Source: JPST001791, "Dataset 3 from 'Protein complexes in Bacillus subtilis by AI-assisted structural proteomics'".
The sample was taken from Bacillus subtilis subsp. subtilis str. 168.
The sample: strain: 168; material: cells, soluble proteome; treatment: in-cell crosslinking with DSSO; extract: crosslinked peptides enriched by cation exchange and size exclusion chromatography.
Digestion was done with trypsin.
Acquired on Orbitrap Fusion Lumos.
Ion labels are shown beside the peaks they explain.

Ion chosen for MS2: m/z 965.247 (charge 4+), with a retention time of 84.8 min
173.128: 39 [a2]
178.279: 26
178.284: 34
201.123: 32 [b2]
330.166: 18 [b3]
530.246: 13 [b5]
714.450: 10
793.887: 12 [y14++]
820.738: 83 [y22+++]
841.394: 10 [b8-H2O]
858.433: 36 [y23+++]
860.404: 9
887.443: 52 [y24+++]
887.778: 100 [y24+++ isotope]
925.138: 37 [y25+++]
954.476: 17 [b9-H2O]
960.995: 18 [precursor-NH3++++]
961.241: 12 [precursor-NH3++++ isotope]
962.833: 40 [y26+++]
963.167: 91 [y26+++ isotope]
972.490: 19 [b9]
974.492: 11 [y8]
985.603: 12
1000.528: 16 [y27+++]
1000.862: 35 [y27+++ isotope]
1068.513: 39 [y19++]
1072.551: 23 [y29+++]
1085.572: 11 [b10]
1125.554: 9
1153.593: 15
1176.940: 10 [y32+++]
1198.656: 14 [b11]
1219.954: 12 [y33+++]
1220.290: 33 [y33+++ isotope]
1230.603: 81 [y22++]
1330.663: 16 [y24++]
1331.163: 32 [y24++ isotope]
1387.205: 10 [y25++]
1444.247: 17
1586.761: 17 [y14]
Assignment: TVEAELDTILLSIPNIPHESVPVGETEDDNVEVRK 0.90
PTMs: none
Molecular formula: C167H273N43O61
Theoretical neutral mass: 3856.9582 Da
Backbone bonds with an ion: 13 of 34
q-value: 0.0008
Protein match: Serine--tRNA ligase (serS, P37464)
Location: 92-126
Organism: Bacillus subtilis
Order not shown by the fragments: T1-V2, A4-E5, D7-T8, P14-I16, P17-V21, P22-E27, D28-K35